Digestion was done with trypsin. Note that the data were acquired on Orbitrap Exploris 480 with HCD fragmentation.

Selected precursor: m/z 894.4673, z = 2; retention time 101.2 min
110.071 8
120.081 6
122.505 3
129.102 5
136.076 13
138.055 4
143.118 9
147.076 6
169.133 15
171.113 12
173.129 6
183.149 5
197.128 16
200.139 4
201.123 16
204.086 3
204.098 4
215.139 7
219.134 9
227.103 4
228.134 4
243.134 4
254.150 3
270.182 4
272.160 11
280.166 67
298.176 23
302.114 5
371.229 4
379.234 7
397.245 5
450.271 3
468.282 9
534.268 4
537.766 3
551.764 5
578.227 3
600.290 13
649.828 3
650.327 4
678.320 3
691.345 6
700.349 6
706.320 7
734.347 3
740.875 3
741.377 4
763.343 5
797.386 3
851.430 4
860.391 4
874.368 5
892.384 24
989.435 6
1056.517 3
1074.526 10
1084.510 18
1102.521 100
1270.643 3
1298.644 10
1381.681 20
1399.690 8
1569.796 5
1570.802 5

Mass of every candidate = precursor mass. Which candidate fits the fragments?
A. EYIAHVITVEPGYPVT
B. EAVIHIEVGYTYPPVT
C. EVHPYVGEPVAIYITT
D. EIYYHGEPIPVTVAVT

D = EIYYHGEPIPVTVAVT. Series b and y, matched ions: 2 for A, 2 for B, 0 for C and 14 for D.

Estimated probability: 99%
Fragment annotation:
- 110.071: imm H
- 136.076: imm Y
- 143.118: internal-VA-CO
- 169.133: internal-PV-CO
- 171.113: internal-VA
- 197.128: internal-PV
- 201.123: y2-H2O
- 215.139: a2
- 219.134: y2
- 227.103: internal-EP
- 243.134: b2
- 270.182: internal-VAV
- 272.160: y3-H2O
- 280.166: internal-PVT-H2O
- 298.176: internal-PVT
- 371.229: y4-H2O
- 397.245: internal-PVTV
- 468.282: internal-PVTVA
- 551.764: b9++
- 600.290: b10++
- 649.828: b11++
- 650.327: b11++ isotope
- 678.320: a5
- 691.345: b12-H2O++
- 700.349: b12++
- 706.320: b5
- 740.875: b13-H2O++
- 741.377: b13-H2O++ isotope
- 763.343: b6
- 874.368: b7-H2O
- 892.384: b7
- 989.435: b8
- 1074.526: a9
- 1084.510: b9-H2O
- 1102.521: b9
- 1270.643: a11
- 1298.644: b11
- 1381.681: b12-H2O
- 1399.690: b12
- 1569.796: b14
- 1570.802: b14 isotope